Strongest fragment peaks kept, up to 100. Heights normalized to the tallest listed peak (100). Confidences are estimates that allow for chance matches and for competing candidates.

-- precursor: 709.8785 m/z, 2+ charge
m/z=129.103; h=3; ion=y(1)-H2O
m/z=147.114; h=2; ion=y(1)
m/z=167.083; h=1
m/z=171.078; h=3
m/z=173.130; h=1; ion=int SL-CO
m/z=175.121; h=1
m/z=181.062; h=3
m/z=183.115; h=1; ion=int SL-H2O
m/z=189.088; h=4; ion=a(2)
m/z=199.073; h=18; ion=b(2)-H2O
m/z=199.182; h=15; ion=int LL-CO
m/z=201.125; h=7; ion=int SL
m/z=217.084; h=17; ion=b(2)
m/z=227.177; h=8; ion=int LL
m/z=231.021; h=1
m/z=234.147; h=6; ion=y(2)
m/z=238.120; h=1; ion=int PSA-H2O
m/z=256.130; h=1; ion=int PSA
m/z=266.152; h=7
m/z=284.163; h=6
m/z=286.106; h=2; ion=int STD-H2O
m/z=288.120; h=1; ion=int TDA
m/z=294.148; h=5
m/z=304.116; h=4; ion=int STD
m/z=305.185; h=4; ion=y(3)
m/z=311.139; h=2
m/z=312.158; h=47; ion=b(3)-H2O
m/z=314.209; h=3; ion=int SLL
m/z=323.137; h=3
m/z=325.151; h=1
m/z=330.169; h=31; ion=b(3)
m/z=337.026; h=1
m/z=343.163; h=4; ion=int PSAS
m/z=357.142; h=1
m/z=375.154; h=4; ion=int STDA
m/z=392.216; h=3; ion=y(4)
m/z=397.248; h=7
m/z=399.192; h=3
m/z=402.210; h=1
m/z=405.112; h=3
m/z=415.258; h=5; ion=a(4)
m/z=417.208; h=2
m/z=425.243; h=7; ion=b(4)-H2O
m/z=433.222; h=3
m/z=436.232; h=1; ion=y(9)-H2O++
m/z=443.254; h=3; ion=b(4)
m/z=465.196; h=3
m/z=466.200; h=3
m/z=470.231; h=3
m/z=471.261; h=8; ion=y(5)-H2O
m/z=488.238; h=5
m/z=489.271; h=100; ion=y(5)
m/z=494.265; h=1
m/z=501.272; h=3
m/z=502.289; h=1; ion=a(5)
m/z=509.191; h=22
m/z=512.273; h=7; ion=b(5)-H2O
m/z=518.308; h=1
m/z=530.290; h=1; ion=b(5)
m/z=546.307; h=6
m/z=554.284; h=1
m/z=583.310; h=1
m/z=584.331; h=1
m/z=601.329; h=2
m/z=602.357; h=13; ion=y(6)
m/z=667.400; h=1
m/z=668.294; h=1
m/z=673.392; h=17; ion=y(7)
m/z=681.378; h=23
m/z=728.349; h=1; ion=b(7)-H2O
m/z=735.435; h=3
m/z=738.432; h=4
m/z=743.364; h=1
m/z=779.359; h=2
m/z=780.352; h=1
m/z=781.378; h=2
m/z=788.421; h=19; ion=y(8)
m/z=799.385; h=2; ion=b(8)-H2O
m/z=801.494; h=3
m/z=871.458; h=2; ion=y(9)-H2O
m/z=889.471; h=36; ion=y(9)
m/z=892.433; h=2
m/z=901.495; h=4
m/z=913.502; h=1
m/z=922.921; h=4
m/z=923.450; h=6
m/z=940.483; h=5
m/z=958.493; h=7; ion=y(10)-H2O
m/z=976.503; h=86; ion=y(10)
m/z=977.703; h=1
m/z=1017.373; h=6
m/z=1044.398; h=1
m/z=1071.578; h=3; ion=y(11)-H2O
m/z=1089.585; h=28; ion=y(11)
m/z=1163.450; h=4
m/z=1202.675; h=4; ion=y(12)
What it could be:
* Q[+0.9840]SLLSTDALPSASK, 0.99
Chemical formula: C60H103N15O24
Monoisotopic mass: 1417.7300 Da
Cleavages seen: 12 of 13
From protein: Histone chaperone ASF1A (ASF1A, Q9Y294)
Residues: 171-184
Residues the ladder does not order: Q1-S2

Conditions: The sample derives from Homo sapiens. Spectra were acquired by HCD fragmentation.